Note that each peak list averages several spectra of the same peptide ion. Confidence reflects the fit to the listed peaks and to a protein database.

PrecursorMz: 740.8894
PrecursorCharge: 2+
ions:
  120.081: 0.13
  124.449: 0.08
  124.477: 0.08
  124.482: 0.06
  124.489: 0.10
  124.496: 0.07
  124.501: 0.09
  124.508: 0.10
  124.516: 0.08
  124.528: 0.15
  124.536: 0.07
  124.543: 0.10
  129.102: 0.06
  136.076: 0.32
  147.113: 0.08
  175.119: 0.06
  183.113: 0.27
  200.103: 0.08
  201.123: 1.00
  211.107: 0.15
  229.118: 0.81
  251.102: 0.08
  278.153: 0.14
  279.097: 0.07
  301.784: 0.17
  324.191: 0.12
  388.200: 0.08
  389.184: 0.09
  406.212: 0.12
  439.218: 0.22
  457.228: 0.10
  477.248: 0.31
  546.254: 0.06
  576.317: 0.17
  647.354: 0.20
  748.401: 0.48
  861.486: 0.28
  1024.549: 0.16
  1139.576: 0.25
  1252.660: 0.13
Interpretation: EVIDYLTAVAQMK, probability 99%
Mods: none; Theoretical neutral mass: 1479.7643 Da; Share of listed intensity explained: 75%; Organism: Escherichia coli; Order not shown by the fragments: E1-V2
Identified fragments:
| m/z | ion |
|---|---|
| 201.123 | a2 |
| 229.118 | b2 |
| 748.401 | y7 |
| 136.076 | imm Y |
| 477.248 | y4 |
| 861.486 | y8 |
| 1139.576 | y10 |
| 439.218 | b4-H2O |
| 647.354 | y6 |
| 576.317 | y5 |
| 1024.549 | y9 |
| 211.107 | b2-H2O |
| 278.153 | y2 |
| 1252.660 | y11 |
| 406.212 | y3 |
| 457.228 | b4 |
| 389.184 | y3-NH3 |
| 200.103 | internal AQ |
| 251.102 | internal DY-CO |
| 147.113 | y1 |
| 388.200 | y3-H2O |
| 279.097 | internal DY |
| 129.102 | y1-H2O |

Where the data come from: organism=Escherichia coli. The experiment used HCD for fragmentation.